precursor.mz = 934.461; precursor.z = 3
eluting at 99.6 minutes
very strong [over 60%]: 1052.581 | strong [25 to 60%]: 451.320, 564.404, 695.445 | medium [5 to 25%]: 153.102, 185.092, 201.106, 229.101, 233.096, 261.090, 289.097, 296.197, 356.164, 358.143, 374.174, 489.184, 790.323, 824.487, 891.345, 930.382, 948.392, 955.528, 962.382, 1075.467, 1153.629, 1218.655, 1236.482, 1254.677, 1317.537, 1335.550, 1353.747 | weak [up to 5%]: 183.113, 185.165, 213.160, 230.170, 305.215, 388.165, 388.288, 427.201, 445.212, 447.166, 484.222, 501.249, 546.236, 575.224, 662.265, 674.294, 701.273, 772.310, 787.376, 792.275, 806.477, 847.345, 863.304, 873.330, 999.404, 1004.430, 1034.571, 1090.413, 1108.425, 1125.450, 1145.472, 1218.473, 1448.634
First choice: EMLAGC(+57.02)GAGTC(+57.02)QVIVTTPMEMLK(+304.21), confident, 99%
Molecular formula: C111[13C]7H202N28[15N]2O37S5 | Calculated monoisotopic mass: 2800.3626 Da | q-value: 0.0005 | Protein: Mitochondrial glutamate carrier 1 (Slc25a22, A0A0G2K5L2) | Position in protein: 106-128 | Species: Rattus norvegicus | Order taken from the database: E1-M2, G5-C6, G7-A8
Interpreted peaks: int. VI-28 = 185.165; int. PM-28 = 201.106; int. VI = 213.160; int. PM = 229.101; a2 = 233.096; b2 = 261.090; int. C(+57.02)Q = 289.097; cleaved tag = 305.215; b3-18 = 356.164; int. PME = 358.143; b3 = 374.174; int. C(+57.02)QV = 388.165; b4-18 = 427.201; b4 = 445.212; int. GTC(+57.02)Q = 447.166; y1 = 451.320; b5-18 = 484.222; int. PMEM = 489.184; int. C(+57.02)QVI = 501.249; y2 = 564.404; b6 = 662.265; y3 = 695.445; b7-18 = 701.273; b8-18 = 772.310; b8 = 790.323; y4-18 = 806.477; y4 = 824.487; b9 = 847.345; b10-18 = 930.382; b10 = 948.392; y5 = 955.528; y6-18 = 1034.571; y6 = 1052.581; b11-18 = 1090.413; b11 = 1108.425; y7 = 1153.629; b12-18 = 1218.473; b12 = 1236.482; y8 = 1254.677; b13-18 = 1317.537; b13 = 1335.550; y9 = 1353.747; b14 = 1448.634

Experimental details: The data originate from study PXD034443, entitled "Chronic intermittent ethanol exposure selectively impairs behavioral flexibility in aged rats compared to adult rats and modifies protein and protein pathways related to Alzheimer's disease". Taxonomy: Rattus norvegicus. Conditions of this sample: material: hippocampus; time: young adult (8 weeks old at start); tmt mix: ethanol gavage and water gavage rats; fraction: 1. The sample was digested using trypsin. These spectra were measured on Q Exactive HF.